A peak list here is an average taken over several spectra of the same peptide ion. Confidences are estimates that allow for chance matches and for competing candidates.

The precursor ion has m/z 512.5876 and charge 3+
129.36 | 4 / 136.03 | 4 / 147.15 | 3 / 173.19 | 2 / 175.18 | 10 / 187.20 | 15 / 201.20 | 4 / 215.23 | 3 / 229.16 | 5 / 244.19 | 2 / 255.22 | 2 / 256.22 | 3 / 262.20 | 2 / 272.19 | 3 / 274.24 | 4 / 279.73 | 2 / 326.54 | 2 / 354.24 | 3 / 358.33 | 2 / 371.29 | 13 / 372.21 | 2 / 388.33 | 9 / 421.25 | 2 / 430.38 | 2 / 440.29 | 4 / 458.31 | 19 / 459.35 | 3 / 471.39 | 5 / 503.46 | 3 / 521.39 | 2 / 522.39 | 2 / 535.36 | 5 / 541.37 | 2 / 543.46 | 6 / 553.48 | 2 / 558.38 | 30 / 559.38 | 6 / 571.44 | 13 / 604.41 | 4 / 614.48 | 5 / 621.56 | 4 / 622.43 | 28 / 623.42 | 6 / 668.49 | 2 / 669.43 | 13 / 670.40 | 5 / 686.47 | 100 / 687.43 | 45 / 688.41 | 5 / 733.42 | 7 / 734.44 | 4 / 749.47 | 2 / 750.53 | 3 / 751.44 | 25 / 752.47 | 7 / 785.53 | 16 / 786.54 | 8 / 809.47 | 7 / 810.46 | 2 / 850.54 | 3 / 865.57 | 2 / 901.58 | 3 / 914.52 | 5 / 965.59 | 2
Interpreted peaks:
- y1, 175.18
- y2, 274.24
- b3-NH3, 354.24
- b3, 371.29
- b3 M+1, 372.21
- y3, 388.33
- b4-H2O, 440.29
- b4, 458.31
- b4 M+1, 459.35
- y4, 535.36
- b5, 571.44
- y5-H2O, 604.41
- y5, 622.43
- y5 M+1, 623.42
- b6-NH3, 669.43
- b6-NH3 M+1, 670.40
- b6, 686.47
- b6 M+1, 687.43
- y6, 751.44
- y6 M+1, 752.47
- b7, 785.53
- b7 M+1, 786.54
- y7, 850.54
- b8, 914.52
- y8, 965.59
Candidate peptides:
1) RVDSLDVESM(ox)NVR	high
Elemental formula: C61H106N20O24S; Monoisotopic mass: 1534.7410 Da; Matched intensity: 67%; Cleavages seen: 10 of 12; Order not shown by the fragments: R1-D3

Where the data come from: The sample was taken from Zea mays. The technique used to fragment the peptides was HCD. MS2 resolution: low (0.5 m/z tolerance).